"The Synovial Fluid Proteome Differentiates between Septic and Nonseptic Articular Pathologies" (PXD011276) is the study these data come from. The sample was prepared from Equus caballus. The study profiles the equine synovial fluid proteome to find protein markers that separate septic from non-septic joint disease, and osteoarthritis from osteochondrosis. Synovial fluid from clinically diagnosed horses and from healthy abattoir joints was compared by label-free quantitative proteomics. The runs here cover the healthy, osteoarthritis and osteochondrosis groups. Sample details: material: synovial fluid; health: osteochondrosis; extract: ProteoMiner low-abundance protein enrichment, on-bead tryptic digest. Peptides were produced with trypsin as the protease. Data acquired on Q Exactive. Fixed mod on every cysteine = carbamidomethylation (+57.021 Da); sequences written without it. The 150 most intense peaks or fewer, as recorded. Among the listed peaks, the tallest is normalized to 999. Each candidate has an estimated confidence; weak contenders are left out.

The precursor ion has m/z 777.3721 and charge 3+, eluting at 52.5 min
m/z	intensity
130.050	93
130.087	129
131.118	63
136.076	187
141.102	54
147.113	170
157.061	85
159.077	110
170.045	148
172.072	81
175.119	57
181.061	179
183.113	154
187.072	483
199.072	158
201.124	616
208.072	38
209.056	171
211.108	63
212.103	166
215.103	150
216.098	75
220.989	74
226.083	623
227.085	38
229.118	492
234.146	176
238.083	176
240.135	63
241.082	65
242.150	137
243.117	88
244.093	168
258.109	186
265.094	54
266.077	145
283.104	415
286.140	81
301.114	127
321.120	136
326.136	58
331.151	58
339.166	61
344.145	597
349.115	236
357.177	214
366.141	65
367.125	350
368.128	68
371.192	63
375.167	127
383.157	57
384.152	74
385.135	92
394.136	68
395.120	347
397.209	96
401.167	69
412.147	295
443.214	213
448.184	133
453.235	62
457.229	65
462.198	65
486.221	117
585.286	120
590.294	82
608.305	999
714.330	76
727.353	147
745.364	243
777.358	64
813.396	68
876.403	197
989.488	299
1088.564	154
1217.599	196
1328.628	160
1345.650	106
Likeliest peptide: ENGEVDLDIQEVIMHPNYSK (firm, 99%)
Intensity explained: 51%; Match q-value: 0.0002; Organism: Equus caballus; Precursor neutral mass: 2329.094 Da
Ion assignments:
- y1-NH3, 130.087
- imm. Y, 136.076
- y1, 147.113
- a2, 216.098
- b2-H2O, 226.083
- b2-H2O isotope, 227.085
- y2, 234.146
- b2, 244.093
- b3-H2O, 283.104
- int GEV, 286.140
- b3, 301.114
- int EVD-H2O, 326.136
- int EVD, 344.145
- int DIQ, 357.177
- int IQE, 371.192
- int PNY, 375.167
- y3, 397.209
- int GEVD, 401.167
- b4-H2O, 412.147
- int VDLD, 443.214
- int EVDL, 457.229
- int PNYS, 462.198
- int DIQE, 486.221
- y5-H2O, 590.294
- y5, 608.305
- y6-H2O, 727.353
- y6, 745.364
- y7, 876.403
- y8, 989.488
- y9, 1088.564
- y10, 1217.599
- y11-NH3, 1328.628
- y11, 1345.650